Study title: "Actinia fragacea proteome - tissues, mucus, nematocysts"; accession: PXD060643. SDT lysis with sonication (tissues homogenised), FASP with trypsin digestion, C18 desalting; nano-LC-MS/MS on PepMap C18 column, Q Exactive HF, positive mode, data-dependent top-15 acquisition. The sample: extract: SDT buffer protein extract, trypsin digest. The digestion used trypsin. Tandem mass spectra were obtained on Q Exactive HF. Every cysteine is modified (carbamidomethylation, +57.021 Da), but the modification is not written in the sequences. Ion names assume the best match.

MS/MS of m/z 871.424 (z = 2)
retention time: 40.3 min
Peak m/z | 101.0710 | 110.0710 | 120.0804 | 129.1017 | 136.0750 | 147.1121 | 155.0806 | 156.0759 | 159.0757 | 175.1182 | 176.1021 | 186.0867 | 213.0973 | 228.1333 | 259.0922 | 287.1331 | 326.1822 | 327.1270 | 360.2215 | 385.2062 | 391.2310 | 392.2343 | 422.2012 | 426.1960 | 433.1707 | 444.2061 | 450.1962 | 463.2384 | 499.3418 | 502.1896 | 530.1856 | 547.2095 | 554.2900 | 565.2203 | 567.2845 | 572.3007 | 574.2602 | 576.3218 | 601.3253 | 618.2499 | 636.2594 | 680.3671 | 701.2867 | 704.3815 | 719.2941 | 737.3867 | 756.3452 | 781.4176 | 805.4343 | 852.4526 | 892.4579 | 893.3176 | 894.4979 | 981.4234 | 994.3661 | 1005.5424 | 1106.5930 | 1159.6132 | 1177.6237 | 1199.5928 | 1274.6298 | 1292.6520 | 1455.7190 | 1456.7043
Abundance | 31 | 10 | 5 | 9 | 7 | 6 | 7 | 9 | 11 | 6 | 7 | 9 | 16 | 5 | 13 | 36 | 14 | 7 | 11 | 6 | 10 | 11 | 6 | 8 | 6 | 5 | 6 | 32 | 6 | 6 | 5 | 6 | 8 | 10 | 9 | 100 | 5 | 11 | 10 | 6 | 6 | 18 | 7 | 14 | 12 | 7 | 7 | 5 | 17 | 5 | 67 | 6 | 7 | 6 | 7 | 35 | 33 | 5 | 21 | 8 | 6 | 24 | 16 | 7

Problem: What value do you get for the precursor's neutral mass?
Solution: 1740.833 Da, where the mass equals 2 times (m/z − 1.00728).

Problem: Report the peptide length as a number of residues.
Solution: It has 17 residues.

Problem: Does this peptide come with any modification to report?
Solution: Nope.

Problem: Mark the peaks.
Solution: 156.0759: y1 +H, 213.0973: y2 +G, 326.1822: y3 +I, 463.2384: y4 +H, 576.3218: y5 +I, 704.3815: y7 +GA, 805.4343: y8 +T, 892.4579: y9 +S, 1005.5424: y10 +I, 1106.5930: y11 +T, 1177.6237: y12 +A, 1292.6520: y13 +D, 1455.7190: y14 +Y, 159.0757: b2 +TG, 287.1331: b3 +Q, 450.1962: b4 +Y, 565.2203: b5 +D, 636.2594: b6 +A, 1159.6132: y12-18, 433.1707: b4-17, 547.2095: b5-18, 618.2499: b6-18, 719.2941: b7-18, 422.2012: a4, 186.0867: int. GQ, 101.0710: imm Q, 110.0710: imm H, 136.0750: imm Y

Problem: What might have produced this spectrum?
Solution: TGQYDATISTGAIHIGH 99%

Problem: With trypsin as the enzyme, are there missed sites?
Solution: Zero missed sites.

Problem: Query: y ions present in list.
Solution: y1, y2, y3, y4, y5, y7, y8, y9, y10, y11, y12, y13 and y14.

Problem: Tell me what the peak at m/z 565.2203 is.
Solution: The ion b5 gives the peak at m/z 565.2203; it corresponds to the first 5 residues (TGQYD), charge 1+.